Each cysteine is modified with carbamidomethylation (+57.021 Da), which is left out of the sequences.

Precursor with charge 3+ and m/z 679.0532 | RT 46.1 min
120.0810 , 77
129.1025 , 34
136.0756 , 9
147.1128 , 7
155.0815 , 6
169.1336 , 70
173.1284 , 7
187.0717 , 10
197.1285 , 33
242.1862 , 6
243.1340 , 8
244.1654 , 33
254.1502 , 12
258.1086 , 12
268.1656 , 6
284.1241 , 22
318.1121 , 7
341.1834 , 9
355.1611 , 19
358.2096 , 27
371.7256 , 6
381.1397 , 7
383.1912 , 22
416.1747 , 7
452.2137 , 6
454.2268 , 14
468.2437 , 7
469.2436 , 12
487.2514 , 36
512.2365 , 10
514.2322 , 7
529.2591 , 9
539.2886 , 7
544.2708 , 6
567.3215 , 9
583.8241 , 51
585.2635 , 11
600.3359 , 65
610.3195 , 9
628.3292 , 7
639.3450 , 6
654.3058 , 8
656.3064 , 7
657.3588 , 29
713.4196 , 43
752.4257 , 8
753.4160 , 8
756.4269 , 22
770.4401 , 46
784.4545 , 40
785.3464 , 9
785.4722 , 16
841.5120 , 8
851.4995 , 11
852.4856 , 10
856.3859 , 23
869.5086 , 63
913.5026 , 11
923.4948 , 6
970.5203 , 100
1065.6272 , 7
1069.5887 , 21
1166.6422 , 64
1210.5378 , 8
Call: IKQGTEIVPVGEALLENPK
Reliability: 99%
PTMs: none
Molecular formula: C91H155N23O29
Mass error: +0.8 ppm
Intensity explained: 73%
Cleavages seen: 14 of 18
Protein: Serine/threonine-protein kinase 35 (STK35, Q8TDR2)
Species: Homo sapiens
Measured neutral mass: 2034.138 Da
Stretches of unproven order: I1-K2, Q3-E6
Ion assignments:
- 147.11: y1
- 244.17: y2
- 358.21: y3
- 487.25: y4
- 600.34: y5
- 713.42: y6
- 784.45: y7
- 913.50: y8
- 970.52: y9
- 1069.59: y10
- 1166.64: y11
- 583.82: y11^2
- 242.19: b2
- 657.36: b6
- 770.44: b7
- 869.51: b8
- 1065.63: b10
- 129.10: y1-H2O
- 341.18: y3-NH3
- 469.24: y4-H2O
- 639.35: b6-H2O
- 752.43: b7-H2O
- 753.42: b7-NH3
- 851.50: b8-H2O
- 852.49: b8-NH3
- 841.51: a8
- 169.13: VP-CO internal
- 187.07: GE internal
- 197.13: VP internal
- 243.13: EI internal
- 254.15: PVG internal
- 258.11: GEA internal
- 383.19: PVGE internal
- 416.17: QGTE internal
- 454.23: LENP internal

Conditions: Material from Homo sapiens was analysed. Ion dissociation was performed by HCD.